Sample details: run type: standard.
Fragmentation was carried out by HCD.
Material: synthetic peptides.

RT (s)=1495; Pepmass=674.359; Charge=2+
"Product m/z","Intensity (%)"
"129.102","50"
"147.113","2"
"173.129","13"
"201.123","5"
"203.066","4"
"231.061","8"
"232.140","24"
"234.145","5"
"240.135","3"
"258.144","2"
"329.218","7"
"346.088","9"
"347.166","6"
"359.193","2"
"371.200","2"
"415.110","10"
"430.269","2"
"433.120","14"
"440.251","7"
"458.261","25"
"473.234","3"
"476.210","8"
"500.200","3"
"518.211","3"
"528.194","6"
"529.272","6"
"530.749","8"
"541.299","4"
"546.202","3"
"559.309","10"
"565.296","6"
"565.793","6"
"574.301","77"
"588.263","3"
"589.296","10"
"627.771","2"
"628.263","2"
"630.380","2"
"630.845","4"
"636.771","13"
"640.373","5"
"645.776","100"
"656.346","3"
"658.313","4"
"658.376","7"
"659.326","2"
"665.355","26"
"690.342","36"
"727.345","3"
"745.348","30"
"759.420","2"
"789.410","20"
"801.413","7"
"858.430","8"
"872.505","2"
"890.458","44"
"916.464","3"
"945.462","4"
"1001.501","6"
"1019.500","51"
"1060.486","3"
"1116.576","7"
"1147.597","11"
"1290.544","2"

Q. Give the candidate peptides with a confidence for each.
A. SLKETVTLEDGR
Posterior probability: 0.99

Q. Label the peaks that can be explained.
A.
ion	m/z
y10++	574.301
y9	1019.500
y8	890.458
y6	690.342
prec-H2O++	665.355
b4	458.261
y2	232.140
y7	789.410
a2	173.129
y10	1147.597
y5	589.296
b5	559.309
y4	476.210
b4-H2O	440.251
b6	658.376
b10	1116.576
b3	329.218
y10-NH3++	565.793
y3	347.166
y10-H2O++	565.296
b2	201.123
y11++	630.845
b5-H2O	541.299
internal KE-H2O	240.135
b7	759.420
a4	430.269
b8	872.505
internal KET	359.193
a6	630.380
internal KE	258.144

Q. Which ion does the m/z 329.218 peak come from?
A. It is b3 at m/z 329.218: the first 3 residues (SLK), charge 1+.